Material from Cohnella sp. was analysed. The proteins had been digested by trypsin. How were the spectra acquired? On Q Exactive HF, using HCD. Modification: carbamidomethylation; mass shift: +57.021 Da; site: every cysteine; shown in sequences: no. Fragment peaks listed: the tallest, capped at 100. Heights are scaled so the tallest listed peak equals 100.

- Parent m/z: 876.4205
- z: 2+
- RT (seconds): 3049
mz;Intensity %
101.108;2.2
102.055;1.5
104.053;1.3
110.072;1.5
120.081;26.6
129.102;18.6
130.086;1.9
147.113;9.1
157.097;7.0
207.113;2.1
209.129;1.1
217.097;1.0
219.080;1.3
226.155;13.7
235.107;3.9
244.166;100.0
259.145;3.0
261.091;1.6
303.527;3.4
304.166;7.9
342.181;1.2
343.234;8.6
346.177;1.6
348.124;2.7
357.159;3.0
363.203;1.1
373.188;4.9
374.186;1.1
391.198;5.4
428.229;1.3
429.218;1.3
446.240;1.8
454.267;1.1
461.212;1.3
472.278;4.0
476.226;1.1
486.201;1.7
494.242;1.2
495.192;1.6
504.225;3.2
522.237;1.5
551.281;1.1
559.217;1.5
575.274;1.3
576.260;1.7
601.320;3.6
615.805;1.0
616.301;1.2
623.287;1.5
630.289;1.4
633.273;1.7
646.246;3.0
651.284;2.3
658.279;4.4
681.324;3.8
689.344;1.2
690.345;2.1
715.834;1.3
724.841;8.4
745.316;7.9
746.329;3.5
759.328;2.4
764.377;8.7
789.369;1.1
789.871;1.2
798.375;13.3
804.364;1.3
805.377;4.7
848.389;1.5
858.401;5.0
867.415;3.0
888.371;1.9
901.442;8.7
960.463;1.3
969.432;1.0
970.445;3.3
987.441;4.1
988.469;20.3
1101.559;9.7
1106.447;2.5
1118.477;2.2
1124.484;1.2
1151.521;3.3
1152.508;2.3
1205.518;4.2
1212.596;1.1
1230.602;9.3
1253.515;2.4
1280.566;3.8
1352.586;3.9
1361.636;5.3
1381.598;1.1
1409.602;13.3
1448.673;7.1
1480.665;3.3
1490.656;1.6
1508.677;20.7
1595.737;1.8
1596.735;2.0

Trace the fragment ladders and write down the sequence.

The precursor at m/z 876.4205 with charge 2+ has a neutral mass of 1750.826 Da.

y series read C-terminus first; origin at water plus a proton (19.018):
y1 147.113: +128.095 = K
y2 244.166: +97.053 = P
y3 343.234: +99.068 = V
y4 472.278: +129.044 = E
y5 601.320: +129.042 = E
y7 901.442: +300.122 = a gap that may be H + Y, or N + W (this step gives no order)
y9 1101.559: +200.117 = a gap that may be L/I + S, or T + V (this step gives no order)
y10 1230.602: +129.043 = E
y11 1361.636: +131.034 = M
y12 1448.673: +87.037 = S
y13 1595.737: +147.064 = F
Last y ion to whole peptide (MH+): 156.10 = a gap that may be R, or G + V (this step gives no order)

b series (read from the N-terminus; start 1.007, a proton):
b ion 157.097: +156.090 = a gap that may be R, or G + V (this step gives no order)
b ion 304.166: +147.069 = F
b ion 391.198: +87.032 = S
b ion 522.237: +131.039 = M
b ion 651.284: +129.047 = E
b ion 1151.521: +500.237 = a gap that this step does not resolve
b ion 1280.566: +129.045 = E
b ion 1409.602: +129.036 = E
b ion 1508.677: +99.075 = V
MH+ - H2O - last b ion: 225.15 = a gap that may be K + P (this step gives no order)

From these steps alone: {156.090}FSME{200.117}{300.122}EEVPK.

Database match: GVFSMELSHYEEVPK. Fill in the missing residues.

156.090: GV, 156.090 by calculation
200.117: LS, 200.116 by calculation
300.122: HY, 300.122 by calculation
The whole peptide comes to 1750.824 Da, against 1750.826 measured.

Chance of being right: 0.99
Peak labels: 147.113 = y1, 244.166 = y2, 343.234 = y3, 472.278 = y4, 601.320 = y5, 901.442 = y7, 1101.559 = y9, 551.281 = y9++, 1230.602 = y10, 615.805 = y10++, 1361.636 = y11, 681.324 = y11++, 1448.673 = y12, 724.841 = y12++, 1595.737 = y13, 798.375 = y13++, 157.097 = b2, 304.166 = b3, 391.198 = b4, 522.237 = b5, 651.284 = b6, 1151.521 = b10, 576.260 = b10++, 1280.566 = b11, 1409.602 = b12, 1508.677 = b13, 130.086 = y1-NH3, 226.155 = y2-H2O, 454.267 = y4-H2O, 1212.596 = y10-H2O, 715.834 = y12-H2O++, 789.369 = y13-H2O++, 373.188 = b4-H2O, 504.225 = b5-H2O, 633.273 = b6-H2O, 970.445 = b9-H2O, 1490.656 = b13-H2O, 129.102 = a2, 363.203 = a4, 494.242 = a5, 623.287 = a6, 867.415 = precursor-H2O++, 207.113 = int(FS-CO), 217.097 = int(FS-H2O), 219.080 = int(SM), 235.107 = int(FS), 261.091 = int(ME), 348.124 = int(SME), 495.192 = int(FSME), 559.217 = int(HYEE), 101.108 = K immonium, 102.055 = E immonium, 104.053 = M immonium, 110.072 = H immonium, 120.081 = F immonium, 616.301 = y10++ isotope, 789.871 = y13-H2O++ isotope, 1596.735 = y13 isotope